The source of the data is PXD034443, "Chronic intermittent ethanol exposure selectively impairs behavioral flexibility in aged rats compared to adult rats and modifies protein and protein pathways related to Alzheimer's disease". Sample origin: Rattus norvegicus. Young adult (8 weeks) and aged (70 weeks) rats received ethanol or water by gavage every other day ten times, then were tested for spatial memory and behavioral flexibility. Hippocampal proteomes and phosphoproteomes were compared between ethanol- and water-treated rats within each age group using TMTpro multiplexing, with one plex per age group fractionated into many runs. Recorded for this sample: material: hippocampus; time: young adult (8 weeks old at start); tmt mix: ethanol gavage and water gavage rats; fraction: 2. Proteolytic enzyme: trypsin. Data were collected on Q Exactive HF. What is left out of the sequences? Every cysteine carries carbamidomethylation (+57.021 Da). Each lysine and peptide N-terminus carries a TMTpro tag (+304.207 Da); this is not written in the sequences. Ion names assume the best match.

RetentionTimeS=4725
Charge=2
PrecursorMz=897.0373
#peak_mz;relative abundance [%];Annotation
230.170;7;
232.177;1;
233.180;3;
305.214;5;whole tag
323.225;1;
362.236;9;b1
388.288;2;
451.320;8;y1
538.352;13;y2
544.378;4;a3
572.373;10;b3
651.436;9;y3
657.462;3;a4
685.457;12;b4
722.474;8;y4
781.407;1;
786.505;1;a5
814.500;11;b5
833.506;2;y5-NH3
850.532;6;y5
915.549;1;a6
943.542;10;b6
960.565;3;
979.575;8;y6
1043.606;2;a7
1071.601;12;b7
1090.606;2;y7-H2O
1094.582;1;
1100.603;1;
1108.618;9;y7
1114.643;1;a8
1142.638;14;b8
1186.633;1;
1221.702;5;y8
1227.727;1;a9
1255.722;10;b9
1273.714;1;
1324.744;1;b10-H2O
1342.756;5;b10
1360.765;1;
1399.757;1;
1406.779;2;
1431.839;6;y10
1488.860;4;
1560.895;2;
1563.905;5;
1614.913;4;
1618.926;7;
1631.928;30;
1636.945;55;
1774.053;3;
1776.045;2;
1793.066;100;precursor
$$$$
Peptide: GPLLEEQALSK (prob. 99%)
PTMs: only the fixed ones
Precursor error: +0.5 ppm
Cleavages seen: 9 of 10
Neutral mass: 1792.060 Da